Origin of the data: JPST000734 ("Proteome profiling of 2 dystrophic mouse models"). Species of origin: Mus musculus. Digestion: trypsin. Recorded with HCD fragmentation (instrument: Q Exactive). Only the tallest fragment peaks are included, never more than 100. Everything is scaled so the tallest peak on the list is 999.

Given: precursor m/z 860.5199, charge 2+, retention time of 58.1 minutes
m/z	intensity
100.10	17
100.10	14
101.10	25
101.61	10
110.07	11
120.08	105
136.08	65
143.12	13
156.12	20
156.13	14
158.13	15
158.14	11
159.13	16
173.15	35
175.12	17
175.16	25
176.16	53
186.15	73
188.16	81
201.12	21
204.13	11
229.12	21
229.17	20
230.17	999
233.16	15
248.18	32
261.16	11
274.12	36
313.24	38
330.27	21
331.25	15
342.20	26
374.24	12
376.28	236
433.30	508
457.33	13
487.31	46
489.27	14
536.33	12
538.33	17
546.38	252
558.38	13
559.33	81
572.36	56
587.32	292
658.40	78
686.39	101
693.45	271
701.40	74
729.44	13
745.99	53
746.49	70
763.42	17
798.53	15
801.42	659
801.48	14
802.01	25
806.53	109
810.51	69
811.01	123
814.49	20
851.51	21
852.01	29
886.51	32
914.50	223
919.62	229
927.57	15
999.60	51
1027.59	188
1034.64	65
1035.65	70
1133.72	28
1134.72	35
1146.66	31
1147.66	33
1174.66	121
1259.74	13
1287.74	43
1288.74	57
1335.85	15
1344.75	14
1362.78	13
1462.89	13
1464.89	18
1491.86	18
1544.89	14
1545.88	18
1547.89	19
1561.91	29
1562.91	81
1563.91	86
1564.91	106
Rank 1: [+229.1629]-EK[+100.0160]VDLLFLGK[+229.1629]
Match confidence: 90%
Close rivals: none in contention
PTMs: a TMT 6/10/11-plex tag on the N-terminus, succinylation on K2 and a TMT 6/10/11-plex tag on K10; Precursor error: +1.6 ppm; Bond coverage: 8 of 9; Observed mass: 1719.025 Da; Order not fixed by the main ion series: E1-K2
Fragment matches: cleaved tag at 230.17 | b4+ at 801.42 | y2+ at 433.30 | b2+ at 587.32 | y4+ at 693.45 | y3+ at 546.38 | y1+ at 376.28 | y6+ at 919.62 | b5+ at 914.50 | b6+ at 1027.59 | b7+ at 1174.66 | y5+ at 806.53 | imm. F at 120.08 | b3+ at 686.39 | a2+ at 559.33 | a3+ at 658.40 | y7+ isotope at 1035.65 | y7+ at 1034.64 | b8+ isotope at 1288.74 | a6+ at 999.60 | b8+ at 1287.74 | y8+ isotope at 1134.72 | a7+ isotope at 1147.66 | a5+ at 886.51 | a7+ at 1146.66 | p-NH3++ at 852.01 | y8+ at 1133.72 | int. DLL at 342.20 | int. DL at 229.12 | p-H2O++ at 851.51 | int. DL-CO at 201.12 | int. LF-CO at 233.16 | int. DLLF at 489.27 | b9+ at 1344.75 | a8+ at 1259.74 | int. LLF at 374.24 | int. LF at 261.16